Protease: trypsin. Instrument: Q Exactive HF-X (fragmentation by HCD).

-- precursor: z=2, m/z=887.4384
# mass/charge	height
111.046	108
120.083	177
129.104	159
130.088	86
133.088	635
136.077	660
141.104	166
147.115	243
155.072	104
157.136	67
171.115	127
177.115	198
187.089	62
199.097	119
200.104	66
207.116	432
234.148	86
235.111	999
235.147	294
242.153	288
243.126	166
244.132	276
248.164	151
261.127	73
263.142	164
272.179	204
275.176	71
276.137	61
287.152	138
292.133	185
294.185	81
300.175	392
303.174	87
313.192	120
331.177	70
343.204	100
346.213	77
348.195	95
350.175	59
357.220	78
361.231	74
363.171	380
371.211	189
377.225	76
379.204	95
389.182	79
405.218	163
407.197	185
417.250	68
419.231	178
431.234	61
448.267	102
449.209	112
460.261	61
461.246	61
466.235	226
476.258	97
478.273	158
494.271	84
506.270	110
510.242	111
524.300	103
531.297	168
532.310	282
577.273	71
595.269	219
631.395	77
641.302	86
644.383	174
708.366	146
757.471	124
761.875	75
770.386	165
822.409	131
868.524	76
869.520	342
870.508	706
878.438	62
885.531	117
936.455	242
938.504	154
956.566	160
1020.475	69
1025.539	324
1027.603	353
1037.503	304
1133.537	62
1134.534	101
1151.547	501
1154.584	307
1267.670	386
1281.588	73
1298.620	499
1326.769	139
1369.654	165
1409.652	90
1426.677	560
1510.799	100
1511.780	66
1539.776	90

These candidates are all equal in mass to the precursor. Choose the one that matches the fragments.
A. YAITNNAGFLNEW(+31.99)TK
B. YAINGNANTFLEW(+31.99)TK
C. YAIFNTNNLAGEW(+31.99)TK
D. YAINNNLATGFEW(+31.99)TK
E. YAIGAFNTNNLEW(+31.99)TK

YAIGAFNTNNLEW(+31.99)TK, choice E. Ion matches (b and y): 9 for A, 9 for B, 8 for C, 8 for D and 16 for E.

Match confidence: 0.90
Marked peaks:
120.083 F immonium
129.104 y1-H2O
130.088 y1-NH3
136.077 Y immonium
147.115 y1
207.116 a2
235.111 b2
242.153 internal AIG
248.164 y2
276.137 internal GAF
313.192 internal AIGA
348.195 b3
363.171 internal FNT
377.225 a4
405.218 b4
449.209 y3-NH3
466.235 y3
476.258 b5
577.273 y4-H2O
641.302 y10-NH3++
708.366 y5
761.875 y13-NH3++
770.386 y13++
822.409 y6
878.438 parent-H2O++
936.455 y7
1020.475 y8-NH3
1037.503 y8
1133.537 y9-H2O
1151.547 y9
1281.588 y10-NH3
1298.620 y10
1369.654 y11
1409.652 y12-NH3
1426.677 y12
1539.776 y13